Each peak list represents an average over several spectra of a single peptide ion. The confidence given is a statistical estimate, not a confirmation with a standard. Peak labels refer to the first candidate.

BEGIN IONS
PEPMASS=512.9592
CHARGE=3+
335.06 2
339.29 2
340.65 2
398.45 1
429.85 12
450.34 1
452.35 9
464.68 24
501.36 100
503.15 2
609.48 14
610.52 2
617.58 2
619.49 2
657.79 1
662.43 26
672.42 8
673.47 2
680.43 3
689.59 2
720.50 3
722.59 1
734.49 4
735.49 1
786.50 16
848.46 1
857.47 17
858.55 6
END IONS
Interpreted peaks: 340.65 y(4)(2+), 452.35 b(1), 464.68 b(6)(2+), 609.48 y(3), 610.52 y(3)+i, 662.43 y(4)-18, 672.42 b(3), 673.47 b(3)+i, 680.43 y(4), 734.49 y(5)-17, 735.49 y(5)-17+i, 786.50 b(4), 857.47 b(5), 858.55 b(5)+i
Possible sequences:
1) [+304.2054]-FGYNAATGK[+304.2054] [confident]
Monoisotopic mass: 1535.8558 Da
Explained intensity: 51%
Backbone bonds with an ion: 5 of 8

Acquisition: Sample species: Arabidopsis thaliana. Fragmented by CID. Fragment tolerance: 0.5 m/z.